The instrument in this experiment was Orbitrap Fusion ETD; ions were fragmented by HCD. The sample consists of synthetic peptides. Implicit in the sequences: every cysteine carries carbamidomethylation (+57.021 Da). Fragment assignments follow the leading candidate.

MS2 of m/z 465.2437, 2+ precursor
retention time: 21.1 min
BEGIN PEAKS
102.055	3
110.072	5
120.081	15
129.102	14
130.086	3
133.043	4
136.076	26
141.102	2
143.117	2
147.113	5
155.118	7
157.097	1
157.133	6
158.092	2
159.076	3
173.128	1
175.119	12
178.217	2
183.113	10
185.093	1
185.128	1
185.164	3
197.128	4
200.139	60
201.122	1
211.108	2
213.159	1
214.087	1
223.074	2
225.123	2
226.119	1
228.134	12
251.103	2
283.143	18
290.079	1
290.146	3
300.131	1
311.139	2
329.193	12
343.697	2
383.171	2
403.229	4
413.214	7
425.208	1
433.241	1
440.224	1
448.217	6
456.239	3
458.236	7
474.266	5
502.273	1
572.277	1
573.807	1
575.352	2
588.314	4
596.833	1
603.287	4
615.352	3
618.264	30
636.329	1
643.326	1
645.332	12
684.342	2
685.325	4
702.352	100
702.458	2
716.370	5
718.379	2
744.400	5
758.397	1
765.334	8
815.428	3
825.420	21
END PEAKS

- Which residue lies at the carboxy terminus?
  Arginine (R).

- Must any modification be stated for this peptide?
  No, there is none to report.

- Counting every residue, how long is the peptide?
  9 residues in total.

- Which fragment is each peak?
    157.13 internal-AL-CO
  158.09 y1-NH3
  175.12 y1
  185.13 internal-AL
  200.14 a2
  211.11 b2-NH3
  228.13 b2
  290.15 y2
  300.13 internal-GGNA
  403.23 y3
  456.24 parent-H2O++
  474.27 y4
  588.31 y5
  645.33 y6
  684.34 y7-H2O
  685.33 y7-NH3
  702.35 y7
  815.43 y8

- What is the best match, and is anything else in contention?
  NLGGNALDR, high, 99%

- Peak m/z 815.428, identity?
  The m/z 815.428 peak is y8, meaning the last 8 residues (LGGNALDR), charge 1+.